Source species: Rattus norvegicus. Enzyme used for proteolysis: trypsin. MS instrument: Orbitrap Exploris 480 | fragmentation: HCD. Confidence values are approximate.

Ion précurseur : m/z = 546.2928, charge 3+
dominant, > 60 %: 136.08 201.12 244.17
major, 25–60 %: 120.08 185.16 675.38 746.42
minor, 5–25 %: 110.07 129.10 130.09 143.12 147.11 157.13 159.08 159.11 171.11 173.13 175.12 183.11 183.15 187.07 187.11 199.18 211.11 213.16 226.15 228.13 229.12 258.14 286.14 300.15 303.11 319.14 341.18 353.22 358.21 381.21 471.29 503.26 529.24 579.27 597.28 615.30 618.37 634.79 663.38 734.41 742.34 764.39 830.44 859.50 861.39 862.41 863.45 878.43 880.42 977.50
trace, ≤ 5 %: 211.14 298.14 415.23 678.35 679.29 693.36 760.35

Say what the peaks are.
147.11,y1 +K
244.17,y2 +P
471.29,y4 +NL
618.37,y5 +F
675.38,y6 +G
746.42,y7 +A
859.50,y8 +L
229.12,b2 +EV
300.15,b3 +A
615.30,b6 +VDT
129.10,y1-18
130.09,y1-17
226.15,y2-18
211.11,b2-18
381.21,b4-18
597.28,b6-18
760.35,b7-18
201.12,a2
143.12,internal-VA-28
171.11,internal-VA
183.15,internal-LP-28
211.14,internal-LP
228.13,internal-NL
286.14,internal-AVD
319.14,internal-GFN
120.08,imm F
136.08,imm Y

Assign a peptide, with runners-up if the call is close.
  EVAVDTYLAGFNLPK - 0.98

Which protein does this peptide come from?
Cytochrome P450 2J3 (Cyp2j3, P51590), residues 383 to 397 (not unique: other genes encoding it, 1).

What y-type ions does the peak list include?
y1, y2, y4, y5, y6, y7 and y8.

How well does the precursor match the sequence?
m/z calculated: 546.2909. Resulting error: +3.5 ppm.

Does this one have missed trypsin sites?
No.